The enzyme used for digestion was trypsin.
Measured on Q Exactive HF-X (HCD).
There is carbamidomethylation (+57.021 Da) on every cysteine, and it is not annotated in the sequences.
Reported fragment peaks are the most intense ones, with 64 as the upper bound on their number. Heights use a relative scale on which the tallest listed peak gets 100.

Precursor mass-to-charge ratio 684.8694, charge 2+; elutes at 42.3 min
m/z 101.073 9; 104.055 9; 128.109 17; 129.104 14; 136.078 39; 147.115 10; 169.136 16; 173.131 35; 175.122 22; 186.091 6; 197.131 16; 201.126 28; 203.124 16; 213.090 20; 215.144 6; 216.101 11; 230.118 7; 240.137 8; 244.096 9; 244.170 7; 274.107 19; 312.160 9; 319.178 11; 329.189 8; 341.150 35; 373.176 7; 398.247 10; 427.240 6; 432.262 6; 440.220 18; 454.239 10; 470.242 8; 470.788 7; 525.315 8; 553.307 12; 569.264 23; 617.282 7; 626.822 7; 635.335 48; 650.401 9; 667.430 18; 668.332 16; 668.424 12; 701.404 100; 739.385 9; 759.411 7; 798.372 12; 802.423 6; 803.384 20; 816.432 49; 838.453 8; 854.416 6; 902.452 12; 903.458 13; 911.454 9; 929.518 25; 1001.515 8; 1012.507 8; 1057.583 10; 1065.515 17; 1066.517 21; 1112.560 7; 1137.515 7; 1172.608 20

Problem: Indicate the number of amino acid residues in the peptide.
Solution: 13 amino acid residues.

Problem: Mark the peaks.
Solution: 101.073 immonium Q | 169.136 a2 | 175.122 y1 | 197.131 b2 | 312.160 b3 | 319.178 y3 | 341.150 int(PDQ) | 432.262 y4 | 440.220 b4 | 454.239 int(PDQI) | 525.315 a5 | 553.307 b5 | 569.264 int(PDQID) | 626.822 y12-NH3(2+) | 635.335 y12(2+) | 668.332 b6 | 701.404 y7 | 816.432 y8 | 929.518 y9 | 1057.583 y10 | 1172.608 y11

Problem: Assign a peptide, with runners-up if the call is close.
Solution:
- VPDQIDPATIGSR 99%

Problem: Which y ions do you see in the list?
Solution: y1, y3, y4, y7, y8, y9, y10, y11 and y12.

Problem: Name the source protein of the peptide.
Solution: Ribonuclease R (rnr, A0A1D2JW07, Brochothrix thermosphacta), residues 239 to 251.